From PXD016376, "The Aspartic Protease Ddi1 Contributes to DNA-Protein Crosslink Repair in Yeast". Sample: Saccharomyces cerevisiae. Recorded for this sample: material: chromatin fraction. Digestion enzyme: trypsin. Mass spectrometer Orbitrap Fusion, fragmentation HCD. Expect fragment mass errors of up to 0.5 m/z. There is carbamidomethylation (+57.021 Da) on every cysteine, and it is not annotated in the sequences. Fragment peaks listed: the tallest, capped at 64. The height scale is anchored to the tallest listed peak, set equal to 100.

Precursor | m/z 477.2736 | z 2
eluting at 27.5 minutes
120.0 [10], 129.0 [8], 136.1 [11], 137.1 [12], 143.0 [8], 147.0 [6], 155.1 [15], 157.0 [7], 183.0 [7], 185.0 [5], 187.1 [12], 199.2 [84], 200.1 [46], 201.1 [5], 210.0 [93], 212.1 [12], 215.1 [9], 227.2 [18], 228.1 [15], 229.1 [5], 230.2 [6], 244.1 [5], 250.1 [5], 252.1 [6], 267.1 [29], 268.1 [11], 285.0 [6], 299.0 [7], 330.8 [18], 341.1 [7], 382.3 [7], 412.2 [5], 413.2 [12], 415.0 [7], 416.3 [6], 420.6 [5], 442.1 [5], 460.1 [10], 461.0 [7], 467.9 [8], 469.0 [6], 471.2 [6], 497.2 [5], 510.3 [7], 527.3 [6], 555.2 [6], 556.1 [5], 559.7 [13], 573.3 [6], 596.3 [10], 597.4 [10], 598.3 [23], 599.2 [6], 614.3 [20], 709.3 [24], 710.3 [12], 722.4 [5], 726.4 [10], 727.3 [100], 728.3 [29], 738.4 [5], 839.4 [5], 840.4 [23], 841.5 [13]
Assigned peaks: 155.1 is y1 | 268.1 is y2 | 382.3 is y3 | 497.2 is y4 | 598.3 is y5 | 727.3 is y6 | 840.4 is y7 | 227.2 is b2 | 137.1 is y1-H2O | 250.1 is y2-H2O | 709.3 is y6-H2O | 199.2 is a2 | 599.2 is y5 iso1 | 728.3 is y6 iso1 | 841.5 is y7 iso1
Shortlist:
1. IIETDNLK(+8)	confident
Mods: a heavy SILAC label on K8 | Precursor mass error: +0.6 ppm | Intensity explained: 41% | Bonds covered: 7 of 7 | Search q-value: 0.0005 | Protein: Protein-lysine N-methyltransferase EFM4 (EFM4, P40516) | Location: 193-200 | Species: Saccharomyces cerevisiae | Precursor neutral mass: 952.533 Da